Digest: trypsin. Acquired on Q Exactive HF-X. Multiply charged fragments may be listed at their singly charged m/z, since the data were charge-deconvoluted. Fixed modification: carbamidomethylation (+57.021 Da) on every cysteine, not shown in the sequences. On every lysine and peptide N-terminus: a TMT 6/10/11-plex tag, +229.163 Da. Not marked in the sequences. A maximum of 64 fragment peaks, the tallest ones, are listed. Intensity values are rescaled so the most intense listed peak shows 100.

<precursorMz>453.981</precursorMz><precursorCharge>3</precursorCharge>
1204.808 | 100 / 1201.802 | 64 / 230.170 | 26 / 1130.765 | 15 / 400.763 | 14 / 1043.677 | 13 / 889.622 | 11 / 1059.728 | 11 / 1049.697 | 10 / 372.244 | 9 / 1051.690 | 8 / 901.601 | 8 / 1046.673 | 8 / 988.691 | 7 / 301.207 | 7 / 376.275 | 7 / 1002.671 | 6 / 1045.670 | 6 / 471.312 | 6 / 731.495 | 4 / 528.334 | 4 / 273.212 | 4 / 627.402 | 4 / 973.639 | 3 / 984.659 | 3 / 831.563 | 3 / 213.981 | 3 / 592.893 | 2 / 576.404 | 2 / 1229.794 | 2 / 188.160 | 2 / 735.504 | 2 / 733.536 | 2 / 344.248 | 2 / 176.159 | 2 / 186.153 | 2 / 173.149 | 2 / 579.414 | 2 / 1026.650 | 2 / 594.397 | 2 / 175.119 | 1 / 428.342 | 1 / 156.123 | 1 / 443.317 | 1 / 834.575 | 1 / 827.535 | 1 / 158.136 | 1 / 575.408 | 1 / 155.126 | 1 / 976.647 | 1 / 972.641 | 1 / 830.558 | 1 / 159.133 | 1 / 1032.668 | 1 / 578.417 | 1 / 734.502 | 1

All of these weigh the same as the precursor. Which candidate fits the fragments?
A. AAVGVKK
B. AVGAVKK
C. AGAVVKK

The answer is A, AAVGVKK. Per candidate, the matched b and y ions number 11 for A, 7 for B and 7 for C.

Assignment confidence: firm, 99%
Peak identities: intact tag at 230.170, a1 at 273.212, b1 at 301.207, a2 at 344.248, b2 at 372.244, y1 at 376.275, a3 at 443.317, b3 at 471.312, b4 at 528.334, b5 at 627.402, y2 at 733.536, y4 at 889.622, b6 at 984.659, y5 at 988.691, y6 at 1059.728